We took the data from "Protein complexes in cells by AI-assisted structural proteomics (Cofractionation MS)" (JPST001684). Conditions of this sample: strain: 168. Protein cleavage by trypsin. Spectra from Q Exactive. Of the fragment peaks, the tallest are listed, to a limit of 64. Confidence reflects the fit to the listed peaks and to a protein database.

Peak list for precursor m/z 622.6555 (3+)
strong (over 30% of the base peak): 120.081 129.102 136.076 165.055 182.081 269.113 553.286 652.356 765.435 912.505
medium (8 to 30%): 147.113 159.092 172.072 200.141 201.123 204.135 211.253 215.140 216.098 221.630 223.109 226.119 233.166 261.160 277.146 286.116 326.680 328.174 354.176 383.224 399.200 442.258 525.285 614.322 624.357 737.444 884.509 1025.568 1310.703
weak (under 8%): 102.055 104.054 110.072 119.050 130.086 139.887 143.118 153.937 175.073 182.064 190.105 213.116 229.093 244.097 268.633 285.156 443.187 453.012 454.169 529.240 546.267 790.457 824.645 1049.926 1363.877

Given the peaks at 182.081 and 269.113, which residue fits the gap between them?
Gap 87.032: serine (S), residue mass 87.032.

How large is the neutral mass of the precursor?
1864.945 Da, from (m/z − 1.00728) × 3.

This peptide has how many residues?
17 amino acid residues.

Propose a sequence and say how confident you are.
RGNPQVIFIGNNISSSY (confidence 99%)

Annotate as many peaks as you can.
182.081	y1
269.113	y2
328.174	b3
213.116	b4(2+)
553.286	b5
277.146	b5(2+)
652.356	b6
326.680	b6(2+)
765.435	b7
383.224	b7(2+)
912.505	b8
1310.703	b12
268.633	b5-NH3(2+)
624.357	a6
737.444	a7
884.509	a8
172.072	internal GN
175.073	internal SS
201.123	internal IS
226.119	internal PQ
229.093	internal NN
233.166	internal IF-CO
261.160	internal IF
285.156	internal IGN
286.116	internal GNN
399.200	internal IGNN
120.081	immonium F
136.076	immonium Y

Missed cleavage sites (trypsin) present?
Missed cleavages: 1; C-terminal to R1.

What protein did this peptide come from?
Glucose-6-phosphate isomerase (pgi, P80860), residues 108 to 124.

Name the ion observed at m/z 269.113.
You are looking at y2 at m/z 269.113, which corresponds to the last 2 residues (SY), charge 1+.